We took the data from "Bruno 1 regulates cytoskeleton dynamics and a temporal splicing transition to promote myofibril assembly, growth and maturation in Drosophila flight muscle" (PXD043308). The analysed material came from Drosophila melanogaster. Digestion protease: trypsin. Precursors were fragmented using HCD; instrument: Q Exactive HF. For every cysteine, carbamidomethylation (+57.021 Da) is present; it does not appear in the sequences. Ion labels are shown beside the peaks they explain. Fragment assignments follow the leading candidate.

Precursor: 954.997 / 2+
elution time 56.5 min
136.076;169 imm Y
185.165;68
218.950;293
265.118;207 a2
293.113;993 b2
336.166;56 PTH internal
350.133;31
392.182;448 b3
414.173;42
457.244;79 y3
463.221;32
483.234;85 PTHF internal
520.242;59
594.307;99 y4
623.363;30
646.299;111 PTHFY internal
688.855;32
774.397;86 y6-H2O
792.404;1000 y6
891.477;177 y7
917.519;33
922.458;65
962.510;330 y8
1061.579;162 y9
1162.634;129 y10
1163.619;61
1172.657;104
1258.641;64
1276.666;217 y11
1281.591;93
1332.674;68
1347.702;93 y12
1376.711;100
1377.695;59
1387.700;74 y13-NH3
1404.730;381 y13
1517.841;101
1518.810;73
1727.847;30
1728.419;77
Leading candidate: YEVIGANTVAVPTHFYK - 0.99
Molecular formula: C90H133N21O25
Cleavages seen: 12 of 16
Protein match: Endonuclease (EndoG, Q7JXB9)
Observed mass: 1907.979 Da
Order not shown by the fragments: Y1-E2, P12-T13, F15-K17